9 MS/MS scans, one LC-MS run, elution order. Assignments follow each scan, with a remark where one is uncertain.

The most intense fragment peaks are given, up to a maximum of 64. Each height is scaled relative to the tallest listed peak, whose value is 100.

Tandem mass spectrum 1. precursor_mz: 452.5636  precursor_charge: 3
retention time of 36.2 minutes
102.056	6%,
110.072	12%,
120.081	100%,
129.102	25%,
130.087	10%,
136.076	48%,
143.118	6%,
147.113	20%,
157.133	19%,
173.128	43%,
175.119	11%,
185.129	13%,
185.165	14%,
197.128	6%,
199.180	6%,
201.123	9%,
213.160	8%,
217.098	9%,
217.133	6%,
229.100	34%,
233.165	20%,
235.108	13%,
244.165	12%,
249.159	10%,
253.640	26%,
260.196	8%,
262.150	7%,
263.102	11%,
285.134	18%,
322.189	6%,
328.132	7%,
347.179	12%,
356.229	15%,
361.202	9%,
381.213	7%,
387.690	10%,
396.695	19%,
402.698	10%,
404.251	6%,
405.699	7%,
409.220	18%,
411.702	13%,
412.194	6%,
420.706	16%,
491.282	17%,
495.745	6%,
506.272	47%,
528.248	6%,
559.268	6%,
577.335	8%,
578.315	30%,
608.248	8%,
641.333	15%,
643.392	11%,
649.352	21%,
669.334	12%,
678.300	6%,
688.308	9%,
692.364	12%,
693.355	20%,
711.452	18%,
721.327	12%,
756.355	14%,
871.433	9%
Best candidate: SIFHTTYPFSR, probability 99%
Formula: C64H90N16O17
Backbone bonds with an ion: 7 of 10
Protein match: Myofilin (PSYICH_LOCUS15409, A0A9P0D7X3)
Position in protein: 147-157
Neutral mass: 1354.669 Da
Stretches of unproven order: S1-I2, F3-H4
Labelled peaks: y1 (175.119), y2 (262.150), y3 (409.220), y4 (506.272), y4++ (253.640), y5 (669.334), y7 (871.433), b2 (201.123), y8-H2O++ (495.745), a2 (173.128), Imm-H (110.072), Imm-F (120.081), Imm-Y (136.076)

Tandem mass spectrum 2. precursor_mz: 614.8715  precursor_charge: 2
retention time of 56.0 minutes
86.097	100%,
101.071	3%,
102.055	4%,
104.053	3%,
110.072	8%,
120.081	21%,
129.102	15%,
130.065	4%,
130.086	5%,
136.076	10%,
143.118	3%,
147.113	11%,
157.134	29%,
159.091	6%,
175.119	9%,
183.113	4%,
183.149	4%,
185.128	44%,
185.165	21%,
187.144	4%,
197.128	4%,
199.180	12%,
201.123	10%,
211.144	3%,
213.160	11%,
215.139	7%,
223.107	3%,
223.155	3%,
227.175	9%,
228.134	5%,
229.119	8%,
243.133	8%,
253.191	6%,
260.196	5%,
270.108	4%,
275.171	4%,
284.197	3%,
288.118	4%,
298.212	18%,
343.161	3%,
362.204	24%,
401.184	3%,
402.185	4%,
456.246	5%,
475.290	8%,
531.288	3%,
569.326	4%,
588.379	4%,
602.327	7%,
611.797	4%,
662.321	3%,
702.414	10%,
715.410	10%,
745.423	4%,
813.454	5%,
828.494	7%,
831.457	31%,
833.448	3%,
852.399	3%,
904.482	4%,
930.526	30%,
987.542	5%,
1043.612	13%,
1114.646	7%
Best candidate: LAIVENLLSQK isolated at M+1, probability 99%
Formula: C55H98N14O17
Backbone bonds with an ion: 9 of 10
Protein match: KASH domain-containing protein (PSYICH_LOCUS12718, A0A9P0D983)
Position in protein: 1709-1719
Neutral mass: 1227.728 Da (M+1 peak)
Stretches of unproven order: N6-L7
Labelled peaks: y1 (147.113), y2 (275.171), y3 (362.204), y4 (475.290), y6 (702.414), y7 (831.457), y8 (930.526), y9 (1043.612), y10 (1114.646), b2 (185.128), b3 (298.212), y1-H2O (129.102), y1-NH3 (130.086), y7-H2O (813.454), a2 (157.134), int LS-H2O (183.113), int IV-CO (185.165), int LL-CO (199.180), int LS (201.123), int IV (213.160), int LL (227.175), int NL (228.134), int VE (229.119), int AIV (284.197), int VEN (343.161), int IVEN (456.246), Imm-L/I (86.097), Imm-Q (101.071), Imm-E (102.055)

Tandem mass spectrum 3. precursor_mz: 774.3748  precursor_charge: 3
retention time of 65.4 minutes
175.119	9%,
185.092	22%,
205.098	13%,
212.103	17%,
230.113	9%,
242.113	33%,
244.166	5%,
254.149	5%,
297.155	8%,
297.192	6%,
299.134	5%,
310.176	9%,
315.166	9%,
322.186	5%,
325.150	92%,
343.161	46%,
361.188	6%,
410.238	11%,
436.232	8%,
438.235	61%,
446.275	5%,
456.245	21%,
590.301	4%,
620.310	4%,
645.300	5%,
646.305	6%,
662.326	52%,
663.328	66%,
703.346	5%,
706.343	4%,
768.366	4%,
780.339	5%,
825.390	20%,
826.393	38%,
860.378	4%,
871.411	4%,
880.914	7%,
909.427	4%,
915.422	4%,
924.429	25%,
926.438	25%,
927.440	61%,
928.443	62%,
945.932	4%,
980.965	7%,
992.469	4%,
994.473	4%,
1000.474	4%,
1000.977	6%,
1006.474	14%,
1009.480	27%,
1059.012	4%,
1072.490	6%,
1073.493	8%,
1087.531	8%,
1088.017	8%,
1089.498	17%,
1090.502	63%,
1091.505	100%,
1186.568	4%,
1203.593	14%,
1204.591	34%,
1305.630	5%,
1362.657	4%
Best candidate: FGVGISGSPSQQVYNPILEYK with a calcium ion in place of two protons (+37.947 Da) (unlocalised), probability 35%; or something else, probability 65%
Neutral mass: 2320.103 Da
Labelled peaks: y2 (310.176), y5 (703.346), y15++ (880.914), y16++ (924.429), y17++ (980.965), y18++ (1009.480), y19++ (1059.012), y19+++ (706.343), y20++ (1087.531), b2 (205.098), b4 (361.188), y5-H2O++ (343.161), y16-H2O++ (915.422), y18-NH3++ (1000.977), b11-NH3 (1000.474), precursor-H2O+++ (768.366)

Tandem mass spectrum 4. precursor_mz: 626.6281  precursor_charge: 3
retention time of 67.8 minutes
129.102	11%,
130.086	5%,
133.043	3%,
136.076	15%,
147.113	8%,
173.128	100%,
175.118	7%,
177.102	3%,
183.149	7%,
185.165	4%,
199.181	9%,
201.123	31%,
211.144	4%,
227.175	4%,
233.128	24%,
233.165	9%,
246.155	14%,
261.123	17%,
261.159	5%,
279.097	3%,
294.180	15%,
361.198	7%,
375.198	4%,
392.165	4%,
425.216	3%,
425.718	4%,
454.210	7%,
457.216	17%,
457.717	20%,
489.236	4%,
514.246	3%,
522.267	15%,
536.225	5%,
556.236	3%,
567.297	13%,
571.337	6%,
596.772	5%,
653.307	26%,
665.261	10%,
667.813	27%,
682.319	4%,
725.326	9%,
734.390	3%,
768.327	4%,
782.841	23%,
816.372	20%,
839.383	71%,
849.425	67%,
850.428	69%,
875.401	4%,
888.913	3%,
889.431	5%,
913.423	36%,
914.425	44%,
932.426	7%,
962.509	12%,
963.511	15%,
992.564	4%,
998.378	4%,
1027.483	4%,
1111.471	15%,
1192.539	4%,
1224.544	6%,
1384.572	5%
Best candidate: no reliable match
Neutral mass: 1876.862 Da

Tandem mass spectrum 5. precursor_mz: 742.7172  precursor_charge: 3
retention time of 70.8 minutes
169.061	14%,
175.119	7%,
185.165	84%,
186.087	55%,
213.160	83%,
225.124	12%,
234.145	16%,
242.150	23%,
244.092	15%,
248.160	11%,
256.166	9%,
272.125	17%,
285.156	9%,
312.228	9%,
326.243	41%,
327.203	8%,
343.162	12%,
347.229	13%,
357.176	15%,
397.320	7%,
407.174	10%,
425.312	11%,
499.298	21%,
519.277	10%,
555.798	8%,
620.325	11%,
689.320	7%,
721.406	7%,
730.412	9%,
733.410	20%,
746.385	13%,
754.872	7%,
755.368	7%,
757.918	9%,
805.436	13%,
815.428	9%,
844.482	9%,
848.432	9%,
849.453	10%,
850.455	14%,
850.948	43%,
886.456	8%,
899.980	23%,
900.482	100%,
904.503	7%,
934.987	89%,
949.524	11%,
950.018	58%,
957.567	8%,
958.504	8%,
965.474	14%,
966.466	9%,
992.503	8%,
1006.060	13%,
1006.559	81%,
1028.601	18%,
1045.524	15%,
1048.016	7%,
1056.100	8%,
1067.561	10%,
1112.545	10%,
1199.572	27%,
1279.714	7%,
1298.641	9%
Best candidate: IQDPPIEHDLYVSLEDITK isolated at M+1, probability 90%
Formula: C100H157N23O34
Backbone bonds with an ion: 7 of 18
Protein match: J domain-containing protein (PSYICH_LOCUS4410, A0A9P0CR77)
Position in protein: 173-191
Neutral mass: 2225.130 Da (M+1 peak)
Stretches of unproven order: I1-Q2, P5-L10, S13-I17, T18-K19
Labelled peaks: y2 (248.160), y7 (805.436), y8 (904.503), y9 (1067.561), y15++ (886.456), y16++ (934.987), y17++ (992.503), b2 (242.150), b3 (357.176), y18-NH3++ (1048.016), b2-NH3 (225.124)

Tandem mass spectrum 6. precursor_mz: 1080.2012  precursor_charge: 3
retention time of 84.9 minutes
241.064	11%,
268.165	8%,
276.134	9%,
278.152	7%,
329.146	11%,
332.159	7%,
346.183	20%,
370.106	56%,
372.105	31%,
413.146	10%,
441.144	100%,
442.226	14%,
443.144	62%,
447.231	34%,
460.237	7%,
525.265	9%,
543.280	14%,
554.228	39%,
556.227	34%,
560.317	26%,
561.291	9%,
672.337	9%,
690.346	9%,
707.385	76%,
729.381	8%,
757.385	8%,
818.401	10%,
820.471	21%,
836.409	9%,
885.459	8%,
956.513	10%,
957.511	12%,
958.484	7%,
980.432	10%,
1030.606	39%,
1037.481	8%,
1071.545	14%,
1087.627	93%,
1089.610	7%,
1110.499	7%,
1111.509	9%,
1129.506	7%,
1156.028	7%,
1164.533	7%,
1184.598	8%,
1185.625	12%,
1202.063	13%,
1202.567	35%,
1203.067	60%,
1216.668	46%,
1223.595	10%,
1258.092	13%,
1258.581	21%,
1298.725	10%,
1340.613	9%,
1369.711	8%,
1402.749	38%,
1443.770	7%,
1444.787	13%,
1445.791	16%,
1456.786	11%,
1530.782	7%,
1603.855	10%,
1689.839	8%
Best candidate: SGTTLTFQGTTSFGYGTKWEGPLIFITGNR isolated at M+1, probability 75%; or SGTTLTFQ(+0.98)GTTSFGYGTKWEGPLIFITGNR, probability 15%
Neutral mass: 3237.582 Da (M+1 peak)
Labelled peaks, taking the likeliest candidate: y3 (346.183), y4 (447.231), y5 (560.317), y6 (707.385), y7 (820.471), y9 (1030.606), y10 (1087.627), y11 (1216.668), y12 (1402.749), b5 (460.237), b6 (561.291), b8 (836.409), b4-H2O (329.146), b5-H2O (442.226), b6-H2O (543.280), b7-H2O (690.346), b8-H2O (818.401), int GPL (268.165)

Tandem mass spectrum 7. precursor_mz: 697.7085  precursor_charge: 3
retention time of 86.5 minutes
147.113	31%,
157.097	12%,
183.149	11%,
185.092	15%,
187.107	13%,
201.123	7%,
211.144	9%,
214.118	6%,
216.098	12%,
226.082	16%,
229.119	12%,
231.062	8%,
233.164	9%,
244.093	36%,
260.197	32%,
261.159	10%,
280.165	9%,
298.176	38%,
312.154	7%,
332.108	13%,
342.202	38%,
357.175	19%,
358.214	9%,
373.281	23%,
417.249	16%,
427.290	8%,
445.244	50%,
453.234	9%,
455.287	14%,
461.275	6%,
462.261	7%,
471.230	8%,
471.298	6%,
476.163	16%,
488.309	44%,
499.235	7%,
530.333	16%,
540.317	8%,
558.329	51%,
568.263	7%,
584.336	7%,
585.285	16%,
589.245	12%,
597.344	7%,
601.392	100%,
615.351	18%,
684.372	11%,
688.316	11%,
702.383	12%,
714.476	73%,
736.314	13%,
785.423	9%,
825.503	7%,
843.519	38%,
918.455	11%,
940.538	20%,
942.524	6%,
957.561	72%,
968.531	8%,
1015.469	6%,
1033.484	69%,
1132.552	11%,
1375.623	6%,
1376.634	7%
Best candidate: SPIFLGSTDDVNEILDIIK isolated at M+2, probability 98%
Formula: C94H153N21O32
Backbone bonds with an ion: 16 of 18
Protein match: Fructose-1,6-bisphosphatase isozyme 2 (PSYICH_LOCUS1539, A0A9P0CK28)
Position in protein: 313-331
Neutral mass: 2090.104 Da (M+2 peak)
Stretches of unproven order: S1-P2, T8-D9
Labelled peaks: y1 (147.113), y2 (260.197), y3 (373.281), y4 (488.309), y5 (601.392), y6 (714.476), y7 (843.519), y8 (957.561), b2 (185.092), b3 (298.176), b4 (445.244), b5 (558.329), b6 (615.351), b7 (702.383), b9 (918.455), b10 (1033.484), b11 (1132.552), y7-H2O (825.503), y8-NH3 (940.538), b3-H2O (280.165), b5-H2O (540.317), b6-H2O (597.344), b7-H2O (684.372), b8-H2O (785.423), b10-H2O (1015.469), a2 (157.097), a4 (417.249), a5 (530.333), int PI-CO (183.149), int LD-CO (201.123), int PI (211.144), int VN (214.118), int NE-CO (216.098), int NE-H2O (226.082), int LD (229.119), int DD (231.062), int IF-CO (233.164), int NE (244.093), int IF (261.159), int TDD (332.108), int ILD (342.202), int NEI (357.175), int PIF (358.214), int ILDI (455.287), int PIFL (471.298)

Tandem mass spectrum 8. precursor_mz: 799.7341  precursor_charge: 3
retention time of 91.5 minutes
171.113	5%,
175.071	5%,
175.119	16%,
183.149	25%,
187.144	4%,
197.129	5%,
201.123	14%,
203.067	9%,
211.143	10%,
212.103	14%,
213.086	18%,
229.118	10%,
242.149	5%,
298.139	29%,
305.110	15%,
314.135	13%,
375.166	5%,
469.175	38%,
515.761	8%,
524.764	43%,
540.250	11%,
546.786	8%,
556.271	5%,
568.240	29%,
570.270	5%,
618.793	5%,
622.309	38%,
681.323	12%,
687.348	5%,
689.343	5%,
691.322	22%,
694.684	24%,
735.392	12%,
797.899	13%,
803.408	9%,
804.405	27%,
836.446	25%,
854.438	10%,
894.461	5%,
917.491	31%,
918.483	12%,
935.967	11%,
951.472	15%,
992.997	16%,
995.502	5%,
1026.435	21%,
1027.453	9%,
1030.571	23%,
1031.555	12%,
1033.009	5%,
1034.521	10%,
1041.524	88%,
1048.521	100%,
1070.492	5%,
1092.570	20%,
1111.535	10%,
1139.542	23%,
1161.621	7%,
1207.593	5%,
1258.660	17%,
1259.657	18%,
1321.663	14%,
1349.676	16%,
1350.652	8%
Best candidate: not identified
Neutral mass: 2396.180 Da

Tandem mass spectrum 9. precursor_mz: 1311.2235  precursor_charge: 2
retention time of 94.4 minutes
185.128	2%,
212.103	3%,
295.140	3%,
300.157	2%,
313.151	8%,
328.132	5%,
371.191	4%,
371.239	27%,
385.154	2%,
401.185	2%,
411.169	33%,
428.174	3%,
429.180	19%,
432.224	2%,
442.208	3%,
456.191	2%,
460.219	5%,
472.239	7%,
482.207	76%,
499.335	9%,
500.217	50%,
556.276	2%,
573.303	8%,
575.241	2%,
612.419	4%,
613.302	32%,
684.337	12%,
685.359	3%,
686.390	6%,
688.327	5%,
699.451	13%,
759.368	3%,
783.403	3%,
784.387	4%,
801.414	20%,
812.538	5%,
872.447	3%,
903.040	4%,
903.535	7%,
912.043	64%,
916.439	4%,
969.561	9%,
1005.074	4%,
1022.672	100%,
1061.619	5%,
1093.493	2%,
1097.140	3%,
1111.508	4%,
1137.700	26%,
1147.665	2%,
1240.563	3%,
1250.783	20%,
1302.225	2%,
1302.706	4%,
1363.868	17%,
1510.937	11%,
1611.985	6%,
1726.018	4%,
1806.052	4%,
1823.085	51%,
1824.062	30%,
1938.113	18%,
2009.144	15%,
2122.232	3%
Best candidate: C(+39.99)IATALADPNTFLLDPLLSLKPVR, probability 70%; or something else, probability 30%
Neutral mass: 2620.432 Da
Labelled peaks: y3 (371.239), y4 (499.335), y5 (612.419), y6 (699.451), y7 (812.538), y9 (1022.672), y10 (1137.700), y11 (1250.783), y12 (1363.868), y13 (1510.937), y14 (1611.985), y15 (1726.018), y16 (1823.085), y16++ (912.043), y17 (1938.113), y17++ (969.561), y18 (2009.144), y18++ (1005.074), y19 (2122.232), y19++ (1061.619), y20++ (1097.140), y21++ (1147.665), b3 (328.132), b4 (429.180), b5 (500.217), b6 (613.302), b7 (684.337), b11 (1111.508), y16-NH3 (1806.052), y16-H2O++ (903.040), y16-NH3++ (903.535), b4-H2O (411.169), b5-H2O (482.207), b11-H2O (1093.493), b12-H2O (1240.563), a4 (401.185), precursor-H2O++ (1302.225), precursor-NH3++ (1302.706), int IA (185.128), int PN (212.103), int PNT-H2O (295.140), int LAD (300.157), int PNT (313.151), int ALAD (371.191), int PNTF (460.219), int PNTFL (573.303), int PNTFLL (686.390)

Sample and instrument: The sample is from Psylliodes chrysocephalus. The study asks whether the microRNA pathway regulates obligatory summer dormancy (aestivation) in the cabbage stem flea beetle. Female adults fed dsRNA against Dicer-1 and Drosha, or control dsRNA against GFP, were sampled before aestivation (5 days) and during aestivation (15 days), with controls also at 30 days. Whole-body proteomes were compared by label-free quantification. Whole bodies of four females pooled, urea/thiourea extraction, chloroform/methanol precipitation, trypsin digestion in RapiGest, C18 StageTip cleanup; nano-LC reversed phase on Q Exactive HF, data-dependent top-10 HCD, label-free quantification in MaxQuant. The sample: material: whole body, adult females (pool of 4). Protease: trypsin. Tandem mass spectra were obtained by HCD.